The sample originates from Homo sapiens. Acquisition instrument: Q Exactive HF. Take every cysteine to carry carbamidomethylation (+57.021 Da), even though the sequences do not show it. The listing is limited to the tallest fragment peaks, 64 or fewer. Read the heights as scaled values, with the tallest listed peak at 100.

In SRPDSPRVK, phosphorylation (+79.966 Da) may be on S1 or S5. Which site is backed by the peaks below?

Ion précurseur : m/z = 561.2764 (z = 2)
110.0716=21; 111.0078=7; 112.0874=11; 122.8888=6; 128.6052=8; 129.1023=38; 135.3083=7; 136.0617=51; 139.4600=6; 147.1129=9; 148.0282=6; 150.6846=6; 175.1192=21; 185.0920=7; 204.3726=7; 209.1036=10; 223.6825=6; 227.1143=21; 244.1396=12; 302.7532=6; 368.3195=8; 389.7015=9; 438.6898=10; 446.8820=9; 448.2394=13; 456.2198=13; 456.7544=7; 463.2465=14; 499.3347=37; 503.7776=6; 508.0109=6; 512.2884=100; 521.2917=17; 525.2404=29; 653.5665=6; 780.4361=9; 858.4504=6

Site assignment: S5 (SRPDS[Phospho]PRVK). Compatible with b2 at 244.1396 and b4 at 456.2198: S5. Not compatible: S1.

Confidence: 99%
Annotation: 147.1129 is y1 | 499.3347 is y4 | 244.1396 is b2 | 456.2198 is b4 | 438.6898 is b7 2+ | 129.1023 is y1-H2O | 780.4361 is y7-H3PO4 | 227.1143 is b2-NH3 | 525.2404 is b5-H3PO4 | 389.7015 is b7-H3PO4 2+ | 512.2884 is precursor-H3PO4 2+ | 112.0874 is immonium R-NH3